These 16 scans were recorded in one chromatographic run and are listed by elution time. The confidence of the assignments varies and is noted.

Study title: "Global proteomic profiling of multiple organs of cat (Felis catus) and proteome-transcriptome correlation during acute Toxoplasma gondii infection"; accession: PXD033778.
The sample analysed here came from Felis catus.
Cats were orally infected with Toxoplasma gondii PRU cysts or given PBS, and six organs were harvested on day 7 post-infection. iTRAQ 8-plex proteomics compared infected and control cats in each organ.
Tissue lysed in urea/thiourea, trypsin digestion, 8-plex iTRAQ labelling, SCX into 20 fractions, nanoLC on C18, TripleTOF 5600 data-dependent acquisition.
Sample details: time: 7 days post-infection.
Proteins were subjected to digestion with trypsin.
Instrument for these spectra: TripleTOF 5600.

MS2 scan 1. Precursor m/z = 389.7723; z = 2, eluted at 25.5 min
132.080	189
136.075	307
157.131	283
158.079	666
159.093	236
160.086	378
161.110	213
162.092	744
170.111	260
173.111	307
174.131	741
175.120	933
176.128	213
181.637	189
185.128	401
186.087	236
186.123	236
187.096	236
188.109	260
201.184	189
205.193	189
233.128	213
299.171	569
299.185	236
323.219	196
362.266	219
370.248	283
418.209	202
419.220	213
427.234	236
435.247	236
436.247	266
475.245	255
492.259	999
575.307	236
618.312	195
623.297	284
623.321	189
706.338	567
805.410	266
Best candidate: unidentified

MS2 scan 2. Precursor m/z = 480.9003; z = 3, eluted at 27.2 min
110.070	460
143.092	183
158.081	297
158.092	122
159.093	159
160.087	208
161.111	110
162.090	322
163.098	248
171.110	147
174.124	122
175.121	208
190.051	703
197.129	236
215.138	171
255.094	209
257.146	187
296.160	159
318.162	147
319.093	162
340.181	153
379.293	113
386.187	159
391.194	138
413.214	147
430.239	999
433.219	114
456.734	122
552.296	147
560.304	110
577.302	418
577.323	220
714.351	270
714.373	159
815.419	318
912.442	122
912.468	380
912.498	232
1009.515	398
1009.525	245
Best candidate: [+42.0106]-M[+15.9949]EIPPTHFPASR, 0.99
PTMs: acetylation on the N-terminus and oxidation on M1; Intensity explained: 50%
Peaks accounted for:
* 110.07 = immonium H
* 158.09 = y(1)-NH3
* 175.12 = y(1)
* 190.05 = b(1)
* 296.16 = PPT internal
* 319.09 = b(2)
* 413.21 = y(4)-NH3
* 430.24 = y(4)
* 433.22 = PPTH internal
* 456.73 = y(8)(2+)
* 577.30 = y(5)
* 714.37 = y(6)
* 815.42 = y(7)
* 912.47 = y(8)
* 1009.53 = y(9)

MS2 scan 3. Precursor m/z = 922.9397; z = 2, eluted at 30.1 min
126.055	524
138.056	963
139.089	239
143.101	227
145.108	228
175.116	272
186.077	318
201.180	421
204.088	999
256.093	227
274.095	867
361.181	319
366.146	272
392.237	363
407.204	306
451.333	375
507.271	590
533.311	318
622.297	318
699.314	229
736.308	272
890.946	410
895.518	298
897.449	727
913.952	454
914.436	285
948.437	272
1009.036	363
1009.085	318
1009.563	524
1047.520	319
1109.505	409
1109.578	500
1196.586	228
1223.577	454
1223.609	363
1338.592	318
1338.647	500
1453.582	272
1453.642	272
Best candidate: [+304.2054]-SDDNPDVVYETMR, 0.99
PTMs: an iTRAQ 8-plex tag on the N-terminus; Intensity explained: 28%
Peaks accounted for:
* 175.12 = y(1)
* 392.24 = b(1)
* 407.20 = y(3)
* 507.27 = b(2)
* 622.30 = b(3)
* 699.31 = y(5)
* 897.45 = y(7)
* 914.44 = precursor-NH3(2+)
* 948.44 = b(6)
* 1223.58 = y(10)
* 1338.59 = y(11)
* 1453.64 = y(12)

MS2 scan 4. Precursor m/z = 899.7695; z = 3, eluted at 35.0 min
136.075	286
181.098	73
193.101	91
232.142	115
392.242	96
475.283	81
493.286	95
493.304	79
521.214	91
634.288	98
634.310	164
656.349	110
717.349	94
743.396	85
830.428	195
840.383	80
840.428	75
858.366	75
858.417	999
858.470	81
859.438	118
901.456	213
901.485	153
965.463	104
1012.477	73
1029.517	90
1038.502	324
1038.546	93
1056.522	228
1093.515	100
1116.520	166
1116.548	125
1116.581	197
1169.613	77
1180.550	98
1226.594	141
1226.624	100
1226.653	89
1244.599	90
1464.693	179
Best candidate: [+304.2054]-STYSDPTIGYQSQALM[+15.9949]LC[+57.0215]EGR, 0.99
PTMs: an iTRAQ 8-plex tag on the N-terminus, oxidation on M16 and carbamidomethylation on C18; Intensity explained: 66%
Peaks accounted for:
* 136.08 = immonium Y
* 181.10 = y(3)(2+)
* 232.14 = y(2)
* 392.24 = b(1)
* 475.28 = b(2)-H2O
* 493.29 = b(2)
* 521.21 = y(4)
* 634.29 = y(5)
* 656.35 = b(3)
* 743.40 = b(4)
* 858.42 = b(5)
* 901.46 = y(8)-CH4SO
* 965.46 = y(8)
* 1012.48 = y(18)-H2O(2+)
* 1029.52 = y(9)-CH4SO
* 1038.50 = b(7)-H2O
* 1056.52 = b(7)
* 1093.52 = y(9)
* 1116.55 = y(10)-CH4SO
* 1169.61 = b(8)
* 1180.55 = y(10)
* 1226.62 = b(9)
* 1464.69 = y(13)-CH4SO

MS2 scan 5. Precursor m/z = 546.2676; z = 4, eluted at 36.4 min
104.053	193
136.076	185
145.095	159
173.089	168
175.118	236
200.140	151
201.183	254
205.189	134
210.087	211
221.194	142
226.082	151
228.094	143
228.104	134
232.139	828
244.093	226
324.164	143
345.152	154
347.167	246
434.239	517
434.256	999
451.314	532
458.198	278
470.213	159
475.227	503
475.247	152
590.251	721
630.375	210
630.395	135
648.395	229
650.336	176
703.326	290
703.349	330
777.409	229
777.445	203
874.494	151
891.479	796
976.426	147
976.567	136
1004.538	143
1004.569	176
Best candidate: [+304.2054]-EITENLMATGDLDQDGR, 0.99
PTMs: an iTRAQ 8-plex tag on the N-terminus; Intensity explained: 57%
Peaks accounted for:
* 104.05 = immonium M
* 175.12 = y(1)
* 226.08 = EN-H2O internal
* 232.14 = y(2)
* 244.09 = EN internal
* 347.17 = y(3)
* 434.26 = b(1)
* 458.20 = y(4)-NH3
* 475.23 = y(4)
* 590.25 = y(5)
* 630.38 = b(3)-H2O
* 648.40 = b(3)
* 703.33 = y(6)
* 891.48 = b(5)
* 976.43 = y(9)
* 976.57 = a(6)
* 1004.57 = b(6)

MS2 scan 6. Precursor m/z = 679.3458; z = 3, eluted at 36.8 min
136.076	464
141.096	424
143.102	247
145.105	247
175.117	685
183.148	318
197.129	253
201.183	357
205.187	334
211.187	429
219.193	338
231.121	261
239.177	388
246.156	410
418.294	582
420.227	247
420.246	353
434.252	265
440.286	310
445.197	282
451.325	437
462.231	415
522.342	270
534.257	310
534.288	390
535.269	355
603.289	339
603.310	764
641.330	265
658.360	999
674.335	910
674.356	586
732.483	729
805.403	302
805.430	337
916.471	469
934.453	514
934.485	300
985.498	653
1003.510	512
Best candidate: unknown

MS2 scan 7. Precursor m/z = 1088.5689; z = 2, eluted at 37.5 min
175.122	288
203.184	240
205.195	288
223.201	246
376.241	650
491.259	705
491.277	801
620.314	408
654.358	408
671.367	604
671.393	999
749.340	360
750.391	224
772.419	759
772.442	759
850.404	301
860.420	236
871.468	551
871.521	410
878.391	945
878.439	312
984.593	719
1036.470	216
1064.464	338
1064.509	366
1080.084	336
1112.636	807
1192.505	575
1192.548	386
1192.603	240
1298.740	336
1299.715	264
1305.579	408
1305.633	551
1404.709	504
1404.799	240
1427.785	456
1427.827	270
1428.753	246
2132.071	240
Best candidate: [+304.2054]-ADEEEWQIVTPQTGLR, 0.99
PTMs: an iTRAQ 8-plex tag on the N-terminus; Intensity explained: 51%
Peaks accounted for:
* 175.12 = y(1)
* 491.28 = b(2)
* 620.31 = b(3)
* 654.36 = y(6)-NH3
* 671.39 = y(6)
* 772.44 = y(7)
* 871.52 = y(8)
* 878.39 = b(5)
* 984.59 = y(9)
* 1064.46 = b(6)
* 1112.64 = y(10)
* 1192.55 = b(7)
* 1298.74 = y(11)
* 1305.63 = b(8)
* 1404.71 = b(9)
* 1427.79 = y(12)

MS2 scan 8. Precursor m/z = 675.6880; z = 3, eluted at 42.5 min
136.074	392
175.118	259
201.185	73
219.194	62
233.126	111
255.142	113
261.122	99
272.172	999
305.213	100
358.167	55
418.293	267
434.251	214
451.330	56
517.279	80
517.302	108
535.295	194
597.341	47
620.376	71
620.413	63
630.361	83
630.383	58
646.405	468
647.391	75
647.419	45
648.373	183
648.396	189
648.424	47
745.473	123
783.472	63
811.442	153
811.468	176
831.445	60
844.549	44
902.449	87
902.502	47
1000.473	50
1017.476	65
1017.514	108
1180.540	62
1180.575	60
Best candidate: [+304.2054]-ETIYPYLEDIPDPR, 0.99
PTMs: an iTRAQ 8-plex tag on the N-terminus; Intensity explained: 54%
Peaks accounted for:
* 136.07 = immonium Y
* 175.12 = y(1)
* 233.13 = YP-CO internal
* 255.14 = y(2)-NH3
* 261.12 = YP internal
* 272.17 = y(2)
* 305.21 = intact tag
* 434.25 = b(1)
* 517.30 = b(2)-H2O
* 535.30 = b(2)
* 597.34 = y(5)
* 630.38 = b(3)-H2O
* 648.40 = b(3)
* 811.44 = b(4)

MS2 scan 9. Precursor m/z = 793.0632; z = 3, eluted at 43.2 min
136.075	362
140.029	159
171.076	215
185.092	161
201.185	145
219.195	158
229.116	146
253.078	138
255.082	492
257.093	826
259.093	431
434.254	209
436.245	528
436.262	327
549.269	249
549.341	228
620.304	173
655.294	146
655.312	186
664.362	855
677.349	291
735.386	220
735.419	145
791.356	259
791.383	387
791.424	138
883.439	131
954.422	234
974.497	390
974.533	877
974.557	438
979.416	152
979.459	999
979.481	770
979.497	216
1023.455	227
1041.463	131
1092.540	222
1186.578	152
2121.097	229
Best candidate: [+304.2054]-DAEGLANPADAFTVFYSER, 0.45 / [+304.2054]-EDPSEGPAC[+57.0215]NSATLRLAER, 0.15
The evidence is split between these peptides.
Peaks accounted for (best match):
* 136.08 = immonium Y
* 677.35 = b(4)
* 883.44 = y(7)-H2O
* 979.46 = y(18)(2+)

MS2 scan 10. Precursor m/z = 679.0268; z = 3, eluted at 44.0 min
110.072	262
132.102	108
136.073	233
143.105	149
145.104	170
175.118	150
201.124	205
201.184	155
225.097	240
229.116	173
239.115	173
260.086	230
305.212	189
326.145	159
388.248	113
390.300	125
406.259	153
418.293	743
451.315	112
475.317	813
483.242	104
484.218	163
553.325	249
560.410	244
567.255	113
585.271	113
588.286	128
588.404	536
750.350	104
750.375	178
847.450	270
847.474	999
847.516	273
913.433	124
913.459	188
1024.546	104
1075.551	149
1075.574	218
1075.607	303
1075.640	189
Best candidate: [+304.2054]-LGISGDIDLTSASHTMI, 0.90
PTMs: an iTRAQ 8-plex tag on the N-terminus; Intensity explained: 59%
Peaks accounted for:
* 110.07 = immonium H
* 132.10 = y(1)
* 201.12 = IS internal
* 225.10 = SH internal
* 239.12 = HT internal
* 260.09 = SGD internal
* 305.21 = intact tag
* 326.15 = SHT internal
* 390.30 = a(1)
* 418.29 = b(1)
* 475.32 = b(2)
* 483.24 = y(4)-H2O
* 560.41 = a(3)
* 588.29 = y(5)
* 588.40 = b(3)
* 847.47 = b(6)
* 1075.61 = b(8)

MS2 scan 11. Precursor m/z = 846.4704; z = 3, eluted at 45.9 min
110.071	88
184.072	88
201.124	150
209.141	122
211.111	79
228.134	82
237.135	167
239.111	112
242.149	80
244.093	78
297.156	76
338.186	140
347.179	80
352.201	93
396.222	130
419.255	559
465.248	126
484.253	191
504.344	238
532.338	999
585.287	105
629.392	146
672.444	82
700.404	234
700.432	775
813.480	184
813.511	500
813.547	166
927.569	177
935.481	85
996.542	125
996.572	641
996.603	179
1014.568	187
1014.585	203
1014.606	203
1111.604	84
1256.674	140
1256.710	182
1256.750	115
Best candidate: [+304.2054]-NLPAINSLEVAGDIQLTHVQT, 0.90
PTMs: an iTRAQ 8-plex tag on the N-terminus; Intensity explained: 66%
Peaks accounted for:
* 110.07 = immonium H
* 201.12 = SL internal
* 209.14 = HV-CO internal
* 228.13 = IN internal
* 237.14 = HV internal
* 239.11 = TH internal
* 242.15 = IQ internal
* 244.09 = AGD internal
* 396.22 = PAIN internal
* 419.26 = b(1)
* 484.25 = y(4)
* 504.34 = a(2)
* 532.34 = b(2)
* 629.39 = b(3)
* 700.43 = b(4)
* 813.51 = b(5)
* 996.57 = b(7)-H2O
* 1014.59 = b(7)
* 1256.71 = b(9)

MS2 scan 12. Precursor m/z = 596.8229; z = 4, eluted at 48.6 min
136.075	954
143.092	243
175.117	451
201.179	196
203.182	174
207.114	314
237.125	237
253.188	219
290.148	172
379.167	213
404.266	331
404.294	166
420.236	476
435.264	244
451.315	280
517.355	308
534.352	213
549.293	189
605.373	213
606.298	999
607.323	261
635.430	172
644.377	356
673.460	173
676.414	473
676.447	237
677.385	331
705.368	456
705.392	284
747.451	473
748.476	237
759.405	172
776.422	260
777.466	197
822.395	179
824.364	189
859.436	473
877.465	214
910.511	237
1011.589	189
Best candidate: [+304.2054]-VIVGM[+15.9949]MTPTVLYDVQELR, 0.55 / [+304.2054]-VIVGMM[+15.9949]TPTVLYDVQELR, 0.35
Too few site-determining ions to place the modification firmly.
Peaks accounted for (best match):
* 136.08 = immonium Y
* 175.12 = y(1)
* 644.38 = y(5)
* 673.46 = b(4)
* 759.41 = y(6)

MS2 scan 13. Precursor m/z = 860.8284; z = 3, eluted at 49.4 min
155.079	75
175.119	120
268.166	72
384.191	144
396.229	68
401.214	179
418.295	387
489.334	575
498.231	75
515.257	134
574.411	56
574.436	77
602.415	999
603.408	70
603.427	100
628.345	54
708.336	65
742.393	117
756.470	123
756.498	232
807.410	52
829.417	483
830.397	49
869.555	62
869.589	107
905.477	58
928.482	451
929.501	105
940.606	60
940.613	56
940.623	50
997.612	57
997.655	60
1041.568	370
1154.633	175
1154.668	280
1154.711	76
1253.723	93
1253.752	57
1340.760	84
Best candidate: unassigned

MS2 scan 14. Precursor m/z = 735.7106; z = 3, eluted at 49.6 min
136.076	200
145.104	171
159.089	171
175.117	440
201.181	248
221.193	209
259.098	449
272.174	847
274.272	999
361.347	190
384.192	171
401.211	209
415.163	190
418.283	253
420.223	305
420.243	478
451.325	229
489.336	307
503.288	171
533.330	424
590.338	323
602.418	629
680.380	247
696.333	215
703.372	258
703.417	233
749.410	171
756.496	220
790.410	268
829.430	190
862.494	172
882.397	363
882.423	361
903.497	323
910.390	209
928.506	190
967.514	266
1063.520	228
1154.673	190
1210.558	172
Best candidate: [+304.2054]-DEFEGLFC[+57.0215]LSAETINR, 0.90
PTMs: an iTRAQ 8-plex tag on the N-terminus and carbamidomethylation on C8; Intensity explained: 21%
Peaks accounted for:
* 175.12 = y(1)
* 420.24 = b(1)
* 503.29 = y(4)
* 703.37 = y(6)
* 790.41 = y(7)
* 882.42 = b(5)
* 903.50 = y(8)
* 1063.52 = y(9)

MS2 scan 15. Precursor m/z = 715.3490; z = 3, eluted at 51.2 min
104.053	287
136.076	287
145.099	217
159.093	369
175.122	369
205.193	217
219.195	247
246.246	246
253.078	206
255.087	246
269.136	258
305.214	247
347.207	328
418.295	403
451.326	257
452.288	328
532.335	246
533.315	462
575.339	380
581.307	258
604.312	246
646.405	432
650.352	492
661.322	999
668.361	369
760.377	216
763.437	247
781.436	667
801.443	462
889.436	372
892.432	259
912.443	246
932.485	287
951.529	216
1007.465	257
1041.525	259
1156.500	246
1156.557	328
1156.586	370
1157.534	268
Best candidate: [+304.2054]-FESIMEDVEVGAGETAR, 0.98
PTMs: an iTRAQ 8-plex tag on the N-terminus; Intensity explained: 42%
Peaks accounted for:
* 104.05 = immonium M
* 175.12 = y(1)
* 305.21 = intact tag
* 347.21 = y(3)
* 452.29 = b(1)
* 604.31 = y(6)
* 650.35 = b(3)-H2O
* 661.32 = y(7)
* 668.36 = b(3)
* 763.44 = b(4)-H2O
* 781.44 = b(4)
* 889.44 = y(9)
* 1041.53 = b(6)
* 1156.56 = b(7)

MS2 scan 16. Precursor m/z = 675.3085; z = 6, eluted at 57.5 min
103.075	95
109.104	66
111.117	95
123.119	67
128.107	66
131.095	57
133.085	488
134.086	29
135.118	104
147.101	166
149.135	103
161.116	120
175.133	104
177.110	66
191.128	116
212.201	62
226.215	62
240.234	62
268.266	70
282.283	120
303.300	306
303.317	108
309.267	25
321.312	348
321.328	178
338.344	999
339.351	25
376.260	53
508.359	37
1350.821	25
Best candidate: unidentified